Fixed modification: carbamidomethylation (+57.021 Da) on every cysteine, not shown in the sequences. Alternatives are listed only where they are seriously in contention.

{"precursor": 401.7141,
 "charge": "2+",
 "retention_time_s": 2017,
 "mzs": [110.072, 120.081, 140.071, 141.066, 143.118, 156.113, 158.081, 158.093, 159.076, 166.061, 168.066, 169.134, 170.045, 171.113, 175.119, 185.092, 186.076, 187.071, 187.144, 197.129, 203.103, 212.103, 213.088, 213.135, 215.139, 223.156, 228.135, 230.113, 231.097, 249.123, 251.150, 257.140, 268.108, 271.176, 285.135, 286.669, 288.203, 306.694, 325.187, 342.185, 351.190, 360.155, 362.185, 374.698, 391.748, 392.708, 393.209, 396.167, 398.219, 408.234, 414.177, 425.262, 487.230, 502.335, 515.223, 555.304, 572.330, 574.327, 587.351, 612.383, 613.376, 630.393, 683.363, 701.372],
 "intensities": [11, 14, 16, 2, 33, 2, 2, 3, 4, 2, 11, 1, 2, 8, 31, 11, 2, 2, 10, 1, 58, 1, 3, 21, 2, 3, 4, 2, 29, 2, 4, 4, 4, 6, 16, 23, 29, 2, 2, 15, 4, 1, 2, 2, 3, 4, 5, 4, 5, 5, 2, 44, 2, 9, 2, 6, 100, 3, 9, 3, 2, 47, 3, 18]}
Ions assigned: [(175.12, "y1"), (288.20, "y2"), (425.26, "y3"), (572.33, "y4"), (286.67, "y4^2+"), (701.37, "y5"), (351.19, "y5^2+"), (231.10, "b2"), (515.22, "b4"), (158.09, "y1-NH3"), (271.18, "y2-NH3"), (408.23, "y3-NH3"), (555.30, "y4-NH3"), (213.09, "b2-H2O"), (360.16, "b3-H2O"), (203.10, "a2"), (487.23, "a4"), (392.71, "precursor-H2O^2+"), (223.16, "int. HI-CO"), (251.15, "int. HI"), (257.14, "int. FH-CO"), (285.14, "int. FH"), (398.22, "int. FHI"), (414.18, "int. Q[+0.9840]FH"), (110.07, "imm H"), (120.08, "imm F")]
Hits:
  TQ[+0.9840]FHIR, 99%
Molecular formula: C36H55N11O10 | Calculated mass: 801.4133 Da | Precursor mass error: +0.4 ppm | Matched intensity: 62% | Backbone bonds with an ion: 5 of 5 | Observed mass: 801.414 Da

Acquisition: The sample was sourced from Homo sapiens. Peptide fragmentation: HCD.